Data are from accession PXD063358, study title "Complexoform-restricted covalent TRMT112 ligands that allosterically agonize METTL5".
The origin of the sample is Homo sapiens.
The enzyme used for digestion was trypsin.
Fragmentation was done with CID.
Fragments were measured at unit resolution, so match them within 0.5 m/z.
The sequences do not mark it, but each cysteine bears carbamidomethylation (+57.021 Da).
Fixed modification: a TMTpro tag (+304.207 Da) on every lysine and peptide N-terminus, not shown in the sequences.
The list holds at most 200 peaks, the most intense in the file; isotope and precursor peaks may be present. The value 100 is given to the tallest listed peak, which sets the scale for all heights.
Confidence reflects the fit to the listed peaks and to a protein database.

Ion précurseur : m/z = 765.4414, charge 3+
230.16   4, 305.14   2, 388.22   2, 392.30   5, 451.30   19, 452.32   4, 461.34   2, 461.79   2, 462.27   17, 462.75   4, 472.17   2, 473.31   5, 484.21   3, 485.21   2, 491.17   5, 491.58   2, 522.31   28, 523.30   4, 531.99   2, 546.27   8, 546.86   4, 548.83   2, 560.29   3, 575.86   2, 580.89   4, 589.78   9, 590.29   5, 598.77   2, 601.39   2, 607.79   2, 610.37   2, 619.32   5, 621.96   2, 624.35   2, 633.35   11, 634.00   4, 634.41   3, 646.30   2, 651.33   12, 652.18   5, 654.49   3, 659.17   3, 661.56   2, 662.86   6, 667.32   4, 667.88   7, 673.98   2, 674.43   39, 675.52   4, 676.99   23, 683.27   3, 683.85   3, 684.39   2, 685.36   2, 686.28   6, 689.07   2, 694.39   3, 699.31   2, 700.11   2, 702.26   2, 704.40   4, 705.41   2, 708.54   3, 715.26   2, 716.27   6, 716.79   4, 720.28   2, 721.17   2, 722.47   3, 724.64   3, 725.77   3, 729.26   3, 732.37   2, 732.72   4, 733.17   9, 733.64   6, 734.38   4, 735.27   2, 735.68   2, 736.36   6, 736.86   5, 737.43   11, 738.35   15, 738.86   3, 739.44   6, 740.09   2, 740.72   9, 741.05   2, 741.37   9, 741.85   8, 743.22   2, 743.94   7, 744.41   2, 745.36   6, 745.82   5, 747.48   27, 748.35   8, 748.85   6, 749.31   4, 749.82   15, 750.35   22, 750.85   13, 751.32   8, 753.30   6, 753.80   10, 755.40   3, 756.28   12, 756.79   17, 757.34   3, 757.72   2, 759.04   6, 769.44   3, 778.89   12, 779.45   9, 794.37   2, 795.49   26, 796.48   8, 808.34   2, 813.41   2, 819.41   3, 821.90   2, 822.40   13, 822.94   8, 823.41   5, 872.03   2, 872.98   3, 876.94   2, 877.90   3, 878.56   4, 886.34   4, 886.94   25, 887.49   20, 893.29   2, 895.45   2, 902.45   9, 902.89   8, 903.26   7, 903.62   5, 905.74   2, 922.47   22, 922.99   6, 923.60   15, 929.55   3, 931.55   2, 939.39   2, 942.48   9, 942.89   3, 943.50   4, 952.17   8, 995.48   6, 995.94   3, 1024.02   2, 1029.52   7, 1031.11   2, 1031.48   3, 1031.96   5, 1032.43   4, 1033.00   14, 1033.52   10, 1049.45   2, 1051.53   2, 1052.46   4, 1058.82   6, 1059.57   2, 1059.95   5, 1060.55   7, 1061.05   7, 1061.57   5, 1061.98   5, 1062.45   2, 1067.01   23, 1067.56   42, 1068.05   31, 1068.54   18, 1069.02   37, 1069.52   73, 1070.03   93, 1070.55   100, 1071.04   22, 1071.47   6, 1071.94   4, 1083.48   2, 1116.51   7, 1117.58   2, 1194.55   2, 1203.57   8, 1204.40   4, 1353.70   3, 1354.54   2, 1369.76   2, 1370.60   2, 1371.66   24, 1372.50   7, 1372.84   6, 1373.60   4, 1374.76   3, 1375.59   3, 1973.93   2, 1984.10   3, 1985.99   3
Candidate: SVKPASSSFGSEAK
Confidence: 0.99
Theoretical neutral mass: 2293.3099 Da; Precursor mass error: -3.3 ppm; Bond coverage: 12 of 13; Protein match: Ribosomal biogenesis protein LAS1L (LAS1L, Q9Y4W2); Cleavage: one end was not made by the enzyme
Marked peaks: {"392.30": "b1", "451.30": "y1", "452.32": "y1 isotope", "462.27": "b3^2", "473.31": "b2-H2O", "522.31": "y2", "523.30": "y2 isotope", "589.78": "b6^2", "633.35": "b7^2 or y3-H2O", "651.33": "y3", "652.18": "y3 isotope", "676.99": "b8^2", "738.35": "y4", "741.37": "b9-H2O^2", "750.35": "b9^2", "778.89": "b10^2", "795.49": "y5", "796.48": "y5 isotope", "822.40": "b11^2", "886.94": "b12^2", "902.45": "y12^2", "922.47": "b13^2", "942.48": "y6", "952.17": "y13^2", "1029.52": "y7", "1116.51": "y8", "1117.58": "y8 isotope", "1203.57": "y9", "1204.40": "y9 isotope", "1371.66": "y11", "1372.50": "y11 isotope"}